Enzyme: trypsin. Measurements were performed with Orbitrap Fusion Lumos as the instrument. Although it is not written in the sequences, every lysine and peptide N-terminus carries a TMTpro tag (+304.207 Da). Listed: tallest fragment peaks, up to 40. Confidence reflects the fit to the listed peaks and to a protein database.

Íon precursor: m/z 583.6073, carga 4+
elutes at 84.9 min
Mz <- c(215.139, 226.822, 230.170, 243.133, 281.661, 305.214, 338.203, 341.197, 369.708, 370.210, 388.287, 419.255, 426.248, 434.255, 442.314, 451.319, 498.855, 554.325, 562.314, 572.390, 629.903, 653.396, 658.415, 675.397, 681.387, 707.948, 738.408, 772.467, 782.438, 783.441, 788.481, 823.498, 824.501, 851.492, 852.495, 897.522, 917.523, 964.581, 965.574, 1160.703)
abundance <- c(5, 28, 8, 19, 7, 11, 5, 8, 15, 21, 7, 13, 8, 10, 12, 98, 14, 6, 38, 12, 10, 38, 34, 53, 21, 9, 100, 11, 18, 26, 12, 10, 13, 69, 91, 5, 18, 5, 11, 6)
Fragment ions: intact tag = 305.214, b1 = 434.255, y2++ = 442.314, y1 = 451.319, y3++ = 498.855, b2 = 562.314, y4++ = 572.390, y5++ = 629.903, y6++ = 658.415, b3 = 675.397, y7++ = 707.948, y8++ = 772.467, b4 = 788.481, b5 = 917.523
Best match: EQLLEVGDFLKK (confidence 99%)
Formula: C89[13C]21H182N18[15N]6O29; Theoretical neutral mass: 2330.4031 Da; Intensity explained: 38%; Bond coverage: 11 of 11; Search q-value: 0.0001; Measured neutral mass: 2330.400 Da; Residues the ladder does not order: none